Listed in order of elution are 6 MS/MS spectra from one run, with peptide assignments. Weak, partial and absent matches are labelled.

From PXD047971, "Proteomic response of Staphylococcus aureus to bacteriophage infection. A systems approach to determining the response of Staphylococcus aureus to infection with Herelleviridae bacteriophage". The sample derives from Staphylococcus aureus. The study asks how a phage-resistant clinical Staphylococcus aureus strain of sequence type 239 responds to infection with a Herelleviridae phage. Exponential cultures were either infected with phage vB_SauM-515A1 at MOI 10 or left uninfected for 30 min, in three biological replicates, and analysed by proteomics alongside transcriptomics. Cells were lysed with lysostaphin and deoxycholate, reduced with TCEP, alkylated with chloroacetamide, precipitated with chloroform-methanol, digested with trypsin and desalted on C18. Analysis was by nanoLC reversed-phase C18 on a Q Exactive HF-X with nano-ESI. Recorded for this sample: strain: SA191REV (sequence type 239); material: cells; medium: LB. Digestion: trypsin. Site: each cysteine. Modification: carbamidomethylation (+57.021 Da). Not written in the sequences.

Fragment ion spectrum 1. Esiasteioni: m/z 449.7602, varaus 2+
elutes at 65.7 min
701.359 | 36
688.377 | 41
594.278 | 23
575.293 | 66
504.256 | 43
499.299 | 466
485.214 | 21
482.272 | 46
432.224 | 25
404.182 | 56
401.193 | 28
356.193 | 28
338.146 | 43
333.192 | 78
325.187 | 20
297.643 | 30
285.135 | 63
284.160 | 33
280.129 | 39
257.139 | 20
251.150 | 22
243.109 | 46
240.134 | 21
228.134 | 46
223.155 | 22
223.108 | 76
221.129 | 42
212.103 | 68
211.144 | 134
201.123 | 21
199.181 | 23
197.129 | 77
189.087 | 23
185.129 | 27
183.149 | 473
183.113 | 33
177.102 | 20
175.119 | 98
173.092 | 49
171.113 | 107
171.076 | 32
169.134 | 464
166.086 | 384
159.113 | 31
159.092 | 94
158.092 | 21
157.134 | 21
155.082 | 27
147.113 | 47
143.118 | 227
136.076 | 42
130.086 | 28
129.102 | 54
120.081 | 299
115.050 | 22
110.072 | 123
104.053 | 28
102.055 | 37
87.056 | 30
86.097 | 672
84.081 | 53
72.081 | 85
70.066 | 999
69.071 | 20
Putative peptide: PIIAGNWK - more likely than not, 70% / something unlisted - less likely, 30%
Matched peaks: y1 = 147.113, y2 = 333.192, y4 = 504.256, y5 = 575.293, y6 = 688.377, b2 = 211.144, y1-H2O = 129.102, y1-NH3 = 130.086, a2 = 183.149, internal IA-CO = 157.134, internal IA = 185.129, internal AGN = 243.109, internal IAGN = 356.193, imm. P = 70.066, imm. K-NH3 = 84.081, imm. L/I = 86.097, imm. N = 87.056, imm. W = 159.092

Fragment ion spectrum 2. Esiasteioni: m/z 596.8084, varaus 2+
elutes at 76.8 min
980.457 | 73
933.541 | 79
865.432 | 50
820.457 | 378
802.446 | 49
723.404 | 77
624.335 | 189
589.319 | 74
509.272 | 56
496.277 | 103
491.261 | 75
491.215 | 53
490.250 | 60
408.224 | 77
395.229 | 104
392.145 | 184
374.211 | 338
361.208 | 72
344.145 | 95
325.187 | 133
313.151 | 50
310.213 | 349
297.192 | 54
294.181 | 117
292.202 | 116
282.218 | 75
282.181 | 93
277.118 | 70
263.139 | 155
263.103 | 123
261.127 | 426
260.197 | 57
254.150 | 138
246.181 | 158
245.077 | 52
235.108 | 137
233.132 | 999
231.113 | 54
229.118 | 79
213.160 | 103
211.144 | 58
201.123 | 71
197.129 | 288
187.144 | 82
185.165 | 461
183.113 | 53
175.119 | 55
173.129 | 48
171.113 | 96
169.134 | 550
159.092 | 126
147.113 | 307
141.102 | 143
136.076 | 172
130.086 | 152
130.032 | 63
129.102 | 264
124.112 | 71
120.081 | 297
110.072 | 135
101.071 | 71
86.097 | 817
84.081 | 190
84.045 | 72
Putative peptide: VLDFEVEDVK - highly likely, 95%
Matched peaks: y1 = 147.113, y2 = 246.181, y3 = 361.208, y4 = 490.250, y5 = 589.319, y7 = 865.432, y8 = 980.457, b2 = 213.160, y1-H2O = 129.102, y1-NH3 = 130.086, a2 = 185.165, internal VED = 344.145, internal DFE = 392.145, internal DFEV = 491.215, imm. E-H2O = 84.045, imm. K-NH3 = 84.081, imm. L/I = 86.097, imm. F = 120.081

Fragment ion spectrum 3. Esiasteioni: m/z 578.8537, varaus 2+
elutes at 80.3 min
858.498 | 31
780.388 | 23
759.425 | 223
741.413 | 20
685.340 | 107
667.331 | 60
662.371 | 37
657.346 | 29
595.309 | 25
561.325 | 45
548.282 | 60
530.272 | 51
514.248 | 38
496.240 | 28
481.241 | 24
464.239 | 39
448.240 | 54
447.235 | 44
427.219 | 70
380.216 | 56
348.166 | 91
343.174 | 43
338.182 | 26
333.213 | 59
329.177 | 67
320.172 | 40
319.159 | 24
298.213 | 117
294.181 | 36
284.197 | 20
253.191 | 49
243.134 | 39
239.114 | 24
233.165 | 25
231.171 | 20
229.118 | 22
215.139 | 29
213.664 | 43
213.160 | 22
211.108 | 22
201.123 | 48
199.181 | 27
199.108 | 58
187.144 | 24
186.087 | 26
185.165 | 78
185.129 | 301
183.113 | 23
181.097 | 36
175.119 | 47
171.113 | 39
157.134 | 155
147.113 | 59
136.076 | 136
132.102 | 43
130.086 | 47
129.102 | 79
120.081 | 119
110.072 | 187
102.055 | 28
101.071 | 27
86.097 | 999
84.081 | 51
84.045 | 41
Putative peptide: LAIVPTIDSVK as its M+1 isotope - almost certain, 99%
Matched peaks: y1 = 147.113, y3 = 333.213, y4 = 448.240, y5 = 561.325, y6 = 662.371, y7 = 759.425, y7++ = 380.216, y8 = 858.498, b2 = 185.129, b3 = 298.213, y1-H2O = 129.102, y1-NH3 = 130.086, y7-H2O = 741.413, a2 = 157.134, internal PT-CO = 171.113, internal PT-H2O = 181.097, internal IV-CO = 185.165, internal TI-CO = 187.144, internal PT = 199.108, internal ID-CO = 201.123, internal IV = 213.160, internal TI = 215.139, internal ID = 229.118, internal AIV = 284.197, internal PTID = 427.219, internal PTIDS = 514.248, imm. K-NH3 = 84.081, imm. L/I = 86.097

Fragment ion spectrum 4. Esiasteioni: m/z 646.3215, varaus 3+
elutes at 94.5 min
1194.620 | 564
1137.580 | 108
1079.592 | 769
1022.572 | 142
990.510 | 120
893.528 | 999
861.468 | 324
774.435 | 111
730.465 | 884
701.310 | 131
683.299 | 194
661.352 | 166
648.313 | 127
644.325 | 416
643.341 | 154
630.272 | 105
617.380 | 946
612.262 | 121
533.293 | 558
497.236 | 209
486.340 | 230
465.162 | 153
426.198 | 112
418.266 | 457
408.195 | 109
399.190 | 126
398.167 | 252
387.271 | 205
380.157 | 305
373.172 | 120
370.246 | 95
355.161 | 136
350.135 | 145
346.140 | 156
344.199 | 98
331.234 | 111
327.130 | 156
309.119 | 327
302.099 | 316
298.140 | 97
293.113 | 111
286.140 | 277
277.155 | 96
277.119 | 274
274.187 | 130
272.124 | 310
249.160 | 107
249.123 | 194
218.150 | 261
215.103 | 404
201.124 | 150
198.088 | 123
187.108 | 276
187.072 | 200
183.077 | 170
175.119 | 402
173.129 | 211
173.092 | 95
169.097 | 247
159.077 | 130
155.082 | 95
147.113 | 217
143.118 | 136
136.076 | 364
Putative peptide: EAGSAVDAVFESIQN[Deamidated]SLAK - almost certain, 99%
Matched peaks: y1 = 147.113, y2 = 218.150, y3 = 331.234, y4 = 418.266, y5 = 533.293, y6 = 661.352, y7 = 774.435, y8 = 861.468, y9 = 990.510, y10 = 1137.580, b7 = 630.272, b8 = 701.310, y2-NH3 = 201.124, y6-H2O = 643.341, y6-NH3 = 644.325, b2-H2O = 183.077, b4-H2O = 327.130, b5-H2O = 398.167, b6-H2O = 497.236, b7-H2O = 612.262, b8-H2O = 683.299, a2 = 173.092, internal AVD = 286.140, internal SAVD = 373.172

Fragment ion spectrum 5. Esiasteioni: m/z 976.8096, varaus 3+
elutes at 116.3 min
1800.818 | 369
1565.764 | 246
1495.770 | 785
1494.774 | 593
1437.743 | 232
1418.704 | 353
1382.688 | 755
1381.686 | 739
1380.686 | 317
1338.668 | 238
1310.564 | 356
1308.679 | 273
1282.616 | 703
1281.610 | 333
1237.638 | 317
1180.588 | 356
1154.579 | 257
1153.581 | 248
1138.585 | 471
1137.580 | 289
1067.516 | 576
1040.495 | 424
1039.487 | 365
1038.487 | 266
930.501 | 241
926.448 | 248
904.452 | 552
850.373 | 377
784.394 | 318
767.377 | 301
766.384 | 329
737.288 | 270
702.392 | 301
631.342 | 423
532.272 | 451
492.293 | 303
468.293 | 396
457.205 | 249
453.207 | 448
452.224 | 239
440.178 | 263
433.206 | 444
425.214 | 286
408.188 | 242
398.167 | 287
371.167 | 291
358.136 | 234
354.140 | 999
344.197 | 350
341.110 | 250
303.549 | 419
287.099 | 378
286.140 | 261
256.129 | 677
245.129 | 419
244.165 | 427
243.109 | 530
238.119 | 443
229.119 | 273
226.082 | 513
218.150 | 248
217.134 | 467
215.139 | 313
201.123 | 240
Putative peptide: QNQVISNPFVMETMQLYSDAYHIAK as its M+1 isotope - highly likely, 90%
Matched peaks: y2 = 218.150, y4 = 468.293, y6 = 702.392, y8 = 904.452, y9 = 1067.516, y15 = 1800.818, b2 = 243.109, b3 = 371.167, b7 = 784.394, y2-NH3 = 201.123, b2-NH3 = 226.082, b3-NH3 = 354.140, b4-H2O = 452.224, b4-NH3 = 453.207, b7-H2O = 766.384, internal PFV = 344.197

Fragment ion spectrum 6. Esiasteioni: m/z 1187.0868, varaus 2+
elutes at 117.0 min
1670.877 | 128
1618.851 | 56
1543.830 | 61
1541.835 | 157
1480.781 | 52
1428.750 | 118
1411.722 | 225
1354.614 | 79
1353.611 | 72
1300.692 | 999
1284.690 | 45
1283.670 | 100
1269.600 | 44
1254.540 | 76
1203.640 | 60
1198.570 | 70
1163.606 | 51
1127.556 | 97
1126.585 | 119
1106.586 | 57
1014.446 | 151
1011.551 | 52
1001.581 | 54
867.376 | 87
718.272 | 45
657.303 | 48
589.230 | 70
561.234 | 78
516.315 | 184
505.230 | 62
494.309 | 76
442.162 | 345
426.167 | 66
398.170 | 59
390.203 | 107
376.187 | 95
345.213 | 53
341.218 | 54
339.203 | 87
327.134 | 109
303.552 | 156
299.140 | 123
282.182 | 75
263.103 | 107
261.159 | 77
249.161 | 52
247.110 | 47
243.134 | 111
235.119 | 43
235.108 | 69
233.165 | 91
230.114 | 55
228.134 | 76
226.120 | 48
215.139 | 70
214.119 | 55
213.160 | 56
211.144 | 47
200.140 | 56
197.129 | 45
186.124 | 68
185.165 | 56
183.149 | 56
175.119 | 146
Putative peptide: YYDFIEIQPPALYQDLIDR as its M+1 isotope - highly likely, 90%
Matched peaks: y1 = 175.119, y4 = 516.315, y9 = 1106.586, y10 = 1203.640, y11 = 1300.692, y12 = 1428.750, y13 = 1541.835, y14 = 1670.877, b2 = 327.134, b3 = 442.162, b4 = 589.230, y11-NH3 = 1283.670, y12-NH3 = 1411.722, a2 = 299.140, a4 = 561.234, internal IE-CO = 215.139, internal QP = 226.120, internal FI-CO = 233.165, internal DF-CO = 235.108, internal IE = 243.134, internal FI = 261.159, internal DF = 263.103, internal PAL = 282.182, internal IQP = 339.203, internal DFI = 376.187, internal FIE = 390.203, internal YDF = 426.167, internal DFIE = 505.230